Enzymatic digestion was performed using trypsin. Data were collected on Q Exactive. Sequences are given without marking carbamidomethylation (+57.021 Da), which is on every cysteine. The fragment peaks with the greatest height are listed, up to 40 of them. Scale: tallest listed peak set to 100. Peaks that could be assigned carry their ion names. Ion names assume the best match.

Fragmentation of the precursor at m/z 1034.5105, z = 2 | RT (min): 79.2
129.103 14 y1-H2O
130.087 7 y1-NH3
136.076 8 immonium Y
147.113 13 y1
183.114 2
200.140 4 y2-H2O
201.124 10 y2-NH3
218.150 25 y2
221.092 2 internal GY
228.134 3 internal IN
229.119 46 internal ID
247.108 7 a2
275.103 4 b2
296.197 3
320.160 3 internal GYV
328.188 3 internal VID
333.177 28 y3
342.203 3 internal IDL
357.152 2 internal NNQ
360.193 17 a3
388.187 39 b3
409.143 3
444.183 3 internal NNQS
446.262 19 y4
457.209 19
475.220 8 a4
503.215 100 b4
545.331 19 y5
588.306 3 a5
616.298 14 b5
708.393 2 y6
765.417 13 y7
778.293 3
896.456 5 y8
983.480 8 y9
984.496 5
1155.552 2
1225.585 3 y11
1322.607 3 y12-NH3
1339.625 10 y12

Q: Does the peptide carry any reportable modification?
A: Yes. The peptide carries the following: cyclisation to pyroglutamate on the N-terminus.

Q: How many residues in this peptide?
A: 18 residues.

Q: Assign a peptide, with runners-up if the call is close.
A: (pyro)-QYIDLINNQSMGYVIDAK, probability 99%

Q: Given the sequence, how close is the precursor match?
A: Since the calculated m/z is 1034.5064, the error works out to +3.9 ppm.